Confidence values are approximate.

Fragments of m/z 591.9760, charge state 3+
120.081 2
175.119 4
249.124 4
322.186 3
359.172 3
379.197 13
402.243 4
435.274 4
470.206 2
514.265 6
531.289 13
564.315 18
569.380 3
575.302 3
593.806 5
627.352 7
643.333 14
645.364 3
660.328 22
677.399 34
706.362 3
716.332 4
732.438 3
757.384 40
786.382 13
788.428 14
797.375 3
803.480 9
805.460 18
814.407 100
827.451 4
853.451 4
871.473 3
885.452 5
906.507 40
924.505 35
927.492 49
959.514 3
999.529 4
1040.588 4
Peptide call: DSPLGYTILGPEENIR
Match confidence: confident, 99%
Mods: none | Monoisotopic mass: 1772.8945 Da | Precursor mass error: +6.6 ppm | Matched intensity: 49% | Bond coverage: 7 of 15 | Observed mass: 1772.906 Da | Residues the ladder does not order: D1-I8, N14-I15
Fragment ions:
- y1, 175.119
- y6++, 379.197
- y3, 402.243
- y4-NH3, 514.265
- y4, 531.289
- int(PLGYTI), 645.364
- y5, 660.328
- b7-H2O, 716.332
- y6, 757.384
- y7-NH3, 797.375
- y7, 814.407
- y8, 927.492
Looks chimeric with: EFTQLEIFR/2 at m/z 591.81, with y2 322.186, y3 435.274, y4 564.315, y5 677.399, y6 805.460, y7 906.507

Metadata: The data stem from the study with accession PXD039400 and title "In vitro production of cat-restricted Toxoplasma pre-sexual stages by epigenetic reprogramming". Species in the dataset: Homo sapiens and Toxoplasma gondii RH. Sample details: strain: RH AP2XII-1 mAID / AP2XI-2 mAID; material: infected human foreskin fibroblast cells; genotype: AP2XII-1 and AP2XI-2 conditional double knockdown (auxin-inducible degron); treatment: indole-3-acetic acid (AP2 depletion); time: 48 h; medium: DMEM with 10% fetal bovine serum. Proteins were proteolysed with trypsin. Instrument of acquisition: Q Exactive HF.